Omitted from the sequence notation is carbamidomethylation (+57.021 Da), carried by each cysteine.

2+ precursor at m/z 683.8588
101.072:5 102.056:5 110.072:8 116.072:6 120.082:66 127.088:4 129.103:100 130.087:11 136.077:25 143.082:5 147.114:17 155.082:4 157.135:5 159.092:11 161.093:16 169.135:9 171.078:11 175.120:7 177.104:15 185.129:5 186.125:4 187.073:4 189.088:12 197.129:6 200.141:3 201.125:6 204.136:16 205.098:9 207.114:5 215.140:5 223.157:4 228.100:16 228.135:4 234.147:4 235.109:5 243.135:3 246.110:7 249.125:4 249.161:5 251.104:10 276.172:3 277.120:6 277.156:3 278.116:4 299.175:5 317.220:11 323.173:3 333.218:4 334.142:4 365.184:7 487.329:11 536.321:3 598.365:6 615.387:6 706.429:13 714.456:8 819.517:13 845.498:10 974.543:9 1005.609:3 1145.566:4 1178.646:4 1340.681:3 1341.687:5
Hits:
#1 TSGFEMVQGLLGK: 99%
Precursor mass error: +5.0 ppm
Backbone bonds with an ion: 10 of 12
Residues whose order the peaks leave open: T1-S2, G9-L10
Peak annotations: 101.07 [imm(Q)], 102.06 [imm(E)], 120.08 [imm(F)], 129.10 [y1-H2O], 130.09 [y1-NH3], 147.11 [y1], 161.09 [a2], 171.08 [b2-H2O], 186.13 [y2-H2O], 189.09 [b2], 204.14 [y2], 228.10 [b3-H2O], 246.11 [b3], 299.18 [int(QGL)], 317.22 [y3], 334.14 [int(GFE)], 487.33 [y5], 598.37 [y6-NH3], 615.39 [y6], 714.46 [y7], 845.50 [y8], 974.54 [y9], 1145.57 [b11-H2O]

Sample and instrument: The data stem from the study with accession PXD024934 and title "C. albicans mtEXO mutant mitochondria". Material from Candida albicans was analysed. Conditions of this sample: material: isolated mitochondria; extract: FASP trypsin digest. The protease here was trypsin. Peptides were fragmented with HCD and the spectra were recorded on LTQ Orbitrap Elite.